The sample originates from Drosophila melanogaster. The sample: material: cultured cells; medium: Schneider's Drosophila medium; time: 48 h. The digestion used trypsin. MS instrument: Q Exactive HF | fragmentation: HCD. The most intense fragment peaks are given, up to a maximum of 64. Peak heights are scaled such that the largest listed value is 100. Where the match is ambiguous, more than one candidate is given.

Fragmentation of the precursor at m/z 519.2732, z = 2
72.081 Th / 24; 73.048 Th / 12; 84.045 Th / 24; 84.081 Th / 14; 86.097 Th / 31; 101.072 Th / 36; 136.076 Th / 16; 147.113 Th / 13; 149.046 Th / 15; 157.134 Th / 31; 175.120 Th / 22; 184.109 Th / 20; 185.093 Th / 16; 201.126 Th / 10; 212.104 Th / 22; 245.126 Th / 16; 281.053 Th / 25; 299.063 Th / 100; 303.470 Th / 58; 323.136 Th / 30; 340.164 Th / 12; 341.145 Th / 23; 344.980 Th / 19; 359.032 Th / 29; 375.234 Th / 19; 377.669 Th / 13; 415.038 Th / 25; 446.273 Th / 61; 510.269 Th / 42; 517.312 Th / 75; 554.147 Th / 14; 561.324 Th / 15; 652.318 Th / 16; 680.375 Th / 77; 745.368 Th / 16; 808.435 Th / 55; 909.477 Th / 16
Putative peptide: QTQYAALSR (99%)
Modifications: none; Calculated mass: 1036.5302 Da; Error: +1.6 ppm; Cleavages seen: 7 of 8; Protein's organism: Drosophila melanogaster; Order not shown by the fragments: L7-S8
Peak assignments:
  680.375 y6+
  517.312 y5+
  446.273 y4+
  808.435 y7+
  510.269 parent-H2O++
  101.072 a1+
  86.097 L/I immonium
  84.045 Q-NH3 immonium
  341.145 b3-NH3+
  175.120 y1+
  212.104 b2-H2O+
  375.234 y3+
  136.076 Y immonium
  245.126 y2-NH3+
  909.477 y8+
  340.164 b3-H2O+
  201.126 LS internal